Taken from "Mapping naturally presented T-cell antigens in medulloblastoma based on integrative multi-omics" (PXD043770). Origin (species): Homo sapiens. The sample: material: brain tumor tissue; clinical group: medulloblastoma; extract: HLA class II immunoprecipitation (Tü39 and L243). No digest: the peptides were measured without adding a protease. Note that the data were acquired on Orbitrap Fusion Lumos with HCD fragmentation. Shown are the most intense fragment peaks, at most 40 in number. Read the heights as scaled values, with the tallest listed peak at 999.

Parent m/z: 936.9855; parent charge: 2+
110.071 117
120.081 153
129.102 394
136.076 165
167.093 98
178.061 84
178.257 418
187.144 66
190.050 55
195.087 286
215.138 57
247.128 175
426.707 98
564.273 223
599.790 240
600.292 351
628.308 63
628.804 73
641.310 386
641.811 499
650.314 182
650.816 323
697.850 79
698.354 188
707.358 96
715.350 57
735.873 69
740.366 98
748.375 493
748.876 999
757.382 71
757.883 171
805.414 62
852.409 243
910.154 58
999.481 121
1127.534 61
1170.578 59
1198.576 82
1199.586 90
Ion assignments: 110.071 Imm-H, 120.081 Imm-F, 136.076 Imm-Y, 167.093 GH-CO internal, 187.144 TI-CO internal, 195.087 GH internal, 215.138 TI internal, 247.128 y(2), 564.273 b(9)++, 599.790 b(10)++, 600.292 b(10)++ iso1, 641.310 b(5)-NH3, 650.314 b(11)++, 697.850 b(12)-H2O++, 715.350 b(6), 748.375 b(13)-H2O++, 748.876 b(13)-NH3++, 757.382 b(13)++, 805.414 b(14)-NH3++, 852.409 b(7), 999.481 b(8), 1127.534 b(9), 1170.578 a(10), 1198.576 b(10), 1199.586 b(10) iso1
Rank 1: [Gln->pyro-Glu]-QINRYGHFQATITIVE (near certain, 99%)
Modified residues: cyclisation to pyroglutamate on the N-terminus
Explained intensity: 65%
Observed mass: 1871.956 Da